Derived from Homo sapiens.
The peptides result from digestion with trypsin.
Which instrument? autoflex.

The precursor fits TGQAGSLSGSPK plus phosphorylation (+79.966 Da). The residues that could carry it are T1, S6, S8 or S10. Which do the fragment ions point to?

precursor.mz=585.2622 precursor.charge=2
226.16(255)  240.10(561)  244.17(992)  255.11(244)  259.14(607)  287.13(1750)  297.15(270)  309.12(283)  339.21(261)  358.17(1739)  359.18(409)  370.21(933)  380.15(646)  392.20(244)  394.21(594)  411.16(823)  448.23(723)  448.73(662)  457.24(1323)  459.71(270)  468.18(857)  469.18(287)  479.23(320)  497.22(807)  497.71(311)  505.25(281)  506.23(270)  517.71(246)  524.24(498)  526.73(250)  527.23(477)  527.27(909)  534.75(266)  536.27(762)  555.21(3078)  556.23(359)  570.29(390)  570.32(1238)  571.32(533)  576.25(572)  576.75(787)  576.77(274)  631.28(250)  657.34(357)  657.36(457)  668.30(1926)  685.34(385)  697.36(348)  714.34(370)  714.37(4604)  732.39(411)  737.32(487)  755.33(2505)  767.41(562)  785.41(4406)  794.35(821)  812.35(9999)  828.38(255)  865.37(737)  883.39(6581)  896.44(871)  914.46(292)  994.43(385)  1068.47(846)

The site is S10, and the peptide is written TGQAGSLSGS(ph)PK. The modification must be on S10, not on S8, to fit y3 at 411.16 and y4 at 468.18. There is a fit between y4 at 468.18, y5 at 555.21 and y6 at 668.30 and S10, and none between y4 at 468.18, y5 at 555.21 and y6 at 668.30 and S6. Fits S10, not T1: y5 at 555.21, y8 at 812.35 and y9 at 883.39.

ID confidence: 99%
Peak annotations: 812.35 y8 | 883.39 y9 | 714.37 y8-H3PO4 | 785.41 y9-H3PO4 | 555.21 y5 | 755.33 y7 | 668.30 y6 | 287.13 b3 | 358.17 b4 | 457.24 y5-H3PO4 | 570.32 y6-H3PO4 | 244.17 y2 | 370.21 y4-H3PO4 | 468.18 y4 | 1068.47 y11 | 411.16 y3 | 794.35 y8-H2O | 497.22 y10-H2O++ | 576.75 precursor-NH3++ | 536.27 precursor-H3PO4++ | 865.37 y9-H2O | 259.14 a3 | 576.25 precursor-H2O++ | 737.32 y7-H2O | 657.36 y7-H3PO4 | 994.43 y10-NH3 | 497.71 y10-NH3++ | 506.23 y10++ | 226.16 y2-H2O | 828.38 b10-H3PO4